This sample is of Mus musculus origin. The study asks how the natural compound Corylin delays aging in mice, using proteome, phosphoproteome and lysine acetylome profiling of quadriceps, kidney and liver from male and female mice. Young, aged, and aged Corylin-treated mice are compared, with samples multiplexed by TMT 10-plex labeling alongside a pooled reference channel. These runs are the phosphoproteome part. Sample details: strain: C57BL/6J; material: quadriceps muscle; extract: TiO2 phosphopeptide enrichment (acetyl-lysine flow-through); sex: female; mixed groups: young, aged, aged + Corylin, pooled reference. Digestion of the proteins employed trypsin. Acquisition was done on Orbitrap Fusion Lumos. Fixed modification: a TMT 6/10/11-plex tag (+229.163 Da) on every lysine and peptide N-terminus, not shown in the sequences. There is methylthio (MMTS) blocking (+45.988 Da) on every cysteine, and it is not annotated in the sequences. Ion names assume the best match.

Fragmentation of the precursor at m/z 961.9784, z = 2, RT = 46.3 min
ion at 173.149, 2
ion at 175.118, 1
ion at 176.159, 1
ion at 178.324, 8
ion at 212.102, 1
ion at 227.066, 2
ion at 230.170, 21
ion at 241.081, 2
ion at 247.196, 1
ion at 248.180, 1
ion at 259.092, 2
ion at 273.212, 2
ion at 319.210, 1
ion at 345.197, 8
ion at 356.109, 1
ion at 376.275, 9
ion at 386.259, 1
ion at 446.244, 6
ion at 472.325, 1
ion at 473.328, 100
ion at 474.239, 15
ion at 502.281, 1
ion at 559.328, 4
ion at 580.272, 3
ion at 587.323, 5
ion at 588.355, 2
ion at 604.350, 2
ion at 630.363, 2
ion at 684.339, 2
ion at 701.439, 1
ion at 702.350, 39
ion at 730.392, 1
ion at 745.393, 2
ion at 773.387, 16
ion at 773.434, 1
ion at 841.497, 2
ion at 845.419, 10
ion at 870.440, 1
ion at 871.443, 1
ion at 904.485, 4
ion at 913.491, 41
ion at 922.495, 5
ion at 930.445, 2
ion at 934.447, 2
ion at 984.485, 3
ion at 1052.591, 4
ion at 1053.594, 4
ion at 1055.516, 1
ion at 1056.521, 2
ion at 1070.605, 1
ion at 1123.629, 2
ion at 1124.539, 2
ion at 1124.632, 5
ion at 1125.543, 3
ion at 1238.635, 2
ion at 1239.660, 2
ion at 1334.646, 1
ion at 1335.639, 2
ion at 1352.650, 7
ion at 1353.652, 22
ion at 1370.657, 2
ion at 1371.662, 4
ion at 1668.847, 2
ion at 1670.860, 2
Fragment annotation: y1 at 376.275, y2 at 473.328, y3 at 588.355, y4 at 701.439, b1 at 345.197, b2 at 474.239, b3 at 587.323, b4 at 702.350, b5 at 773.387, b6 at 870.440, b7 at 984.485, b8 at 1055.516, y6-H3PO4 at 841.497, y8-H3PO4 at 1052.591, y9-H3PO4 at 1123.629, b4-H2O at 684.339, b9-H3PO4 at 1124.539, b11-H3PO4 at 1352.650, a2 at 446.244, a3 at 559.328, a5 at 745.393, internal PN at 212.102, whole tag at 230.170, b6 iso1 at 871.443, y8-H3PO4 iso1 at 1053.594
Best match: DEIDAPNAS(ph)LDPK
Assignment confidence: very strong, 99%
Next best: none found
Modified residues: phosphorylation on S9
Chemical formula: C74[13C]8H134N17[15N]2O31P
Calculated monoisotopic mass: 1921.9440 Da
Mass error: -0.9 ppm
Matched intensity: 63%
Bond coverage: 12 of 12
Protein: Titin (Ttn, A2ASS6)
Protein positions: 26489-26501
Order not shown by the fragments: none